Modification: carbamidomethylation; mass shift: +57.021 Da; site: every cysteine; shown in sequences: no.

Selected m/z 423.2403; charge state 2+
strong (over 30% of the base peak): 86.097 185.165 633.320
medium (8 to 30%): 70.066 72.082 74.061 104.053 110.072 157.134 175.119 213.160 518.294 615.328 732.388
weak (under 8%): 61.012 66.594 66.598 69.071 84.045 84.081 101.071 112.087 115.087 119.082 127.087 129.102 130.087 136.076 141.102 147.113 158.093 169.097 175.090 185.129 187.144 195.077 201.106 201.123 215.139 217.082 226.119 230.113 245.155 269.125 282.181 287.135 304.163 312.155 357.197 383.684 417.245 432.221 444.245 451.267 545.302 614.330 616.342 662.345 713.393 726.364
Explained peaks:
y1 +R: 175.12
y2 +E: 304.16
y3 +L: 417.25
y4 +T: 518.29
y5 +D: 633.32
y6 +V: 732.39
b2 +IV: 213.16
y1-NH3: 158.09
y2-NH3: 287.14
a2: 185.17
internal TL-CO: 187.14
internal TL: 215.14
internal DT: 217.08
imm. V: 72.08
imm. T: 74.06
imm. E-H2O: 84.05
imm. L/I: 86.10
imm. R-NH3: 112.09
Interpretation: IVDTLER [high]
Mods: none
Calculated mass: 844.4654 Da
Precursor error: +0.7 ppm
Intensity explained: 62%
Bonds covered: 6 of 6
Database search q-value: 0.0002
Protein: Uncharacterized protein (MXAN_6116, Q1CZC2)
Position in protein: 189-195
Protein's organism: Myxococcus xanthus
Residues the ladder does not order: none
Probable co-eluting peptide: MPALQER (2+), giving y3 432.22, y4 545.30, y5 616.34, y6 713.39

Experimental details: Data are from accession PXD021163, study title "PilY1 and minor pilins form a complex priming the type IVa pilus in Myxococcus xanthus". The origin of the sample is Myxococcus xanthus DK 1622. Experimental condition: strain: DK1622 derivative. Digest: trypsin. Instrument for these spectra: Q Exactive.